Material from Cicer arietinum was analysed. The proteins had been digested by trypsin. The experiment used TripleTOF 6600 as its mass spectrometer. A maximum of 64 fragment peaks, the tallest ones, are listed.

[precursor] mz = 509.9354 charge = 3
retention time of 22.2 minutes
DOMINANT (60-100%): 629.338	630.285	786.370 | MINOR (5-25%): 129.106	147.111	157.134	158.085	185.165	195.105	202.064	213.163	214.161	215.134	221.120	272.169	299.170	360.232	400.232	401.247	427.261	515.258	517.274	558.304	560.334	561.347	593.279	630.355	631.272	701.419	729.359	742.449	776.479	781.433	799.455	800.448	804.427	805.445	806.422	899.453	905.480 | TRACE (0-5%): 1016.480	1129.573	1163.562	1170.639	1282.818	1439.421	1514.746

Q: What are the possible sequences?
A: {"KQAVMAIGVDDQPR": "99%"}

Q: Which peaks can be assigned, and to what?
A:
m/z 272.169: y2+
m/z 299.170: int QAV
m/z 400.232: y3+
m/z 427.261: b4+
m/z 515.258: y4+
m/z 558.304: b5+
m/z 629.338: b6+
m/z 630.285: y5+
m/z 729.359: y6+
m/z 781.433: b8-H2O+
m/z 786.370: y7+
m/z 799.455: b8+
m/z 899.453: y8+

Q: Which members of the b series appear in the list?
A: b4, b5, b6 and b8.

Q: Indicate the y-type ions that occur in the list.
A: y2, y3, y4, y5, y6, y7 and y8.